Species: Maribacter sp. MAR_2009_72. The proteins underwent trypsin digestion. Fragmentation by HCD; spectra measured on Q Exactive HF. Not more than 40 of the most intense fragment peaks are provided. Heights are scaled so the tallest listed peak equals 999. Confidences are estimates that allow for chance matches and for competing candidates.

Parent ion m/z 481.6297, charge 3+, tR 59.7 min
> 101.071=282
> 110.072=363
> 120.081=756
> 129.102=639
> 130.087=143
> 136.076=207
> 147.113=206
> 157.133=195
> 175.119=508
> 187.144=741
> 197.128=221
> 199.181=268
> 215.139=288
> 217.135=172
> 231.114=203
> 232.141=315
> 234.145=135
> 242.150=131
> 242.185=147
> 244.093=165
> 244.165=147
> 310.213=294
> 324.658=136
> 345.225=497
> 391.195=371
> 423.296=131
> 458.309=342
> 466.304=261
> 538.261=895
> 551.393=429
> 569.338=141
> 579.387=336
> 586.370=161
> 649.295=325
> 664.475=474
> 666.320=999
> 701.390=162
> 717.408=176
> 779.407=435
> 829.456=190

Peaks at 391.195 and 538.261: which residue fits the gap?
Taking the difference yields 147.066, in agreement with phenylalanine (F), residue mass 147.068.

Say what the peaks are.
175.119 = y1 +R, 391.195 = y3 +SE, 538.261 = y4 +F, 666.320 = y5 +Q, 779.407 = y6 +I, 242.185 = b2 +LK, 551.393 = b5 +LPV, 664.475 = b6 +I, 649.295 = y5-NH3, 324.658 = y5-H2O 2+, 197.128 = internal PV, 242.150 = internal IQ, 310.213 = internal LPV, 423.296 = internal LPVI, 101.071 = immonium Q, 120.081 = immonium F

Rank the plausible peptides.
* LKLPVIIQFSER (prob. 99%)

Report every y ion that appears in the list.
y1, y3, y4, y5 and y6.

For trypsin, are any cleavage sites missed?
Cleavage did not occur after K2; the total is 1.

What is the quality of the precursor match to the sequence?
From the calculated m/z, 481.6292, an error of +1.1 ppm follows.

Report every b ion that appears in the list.
b2, b5 and b6.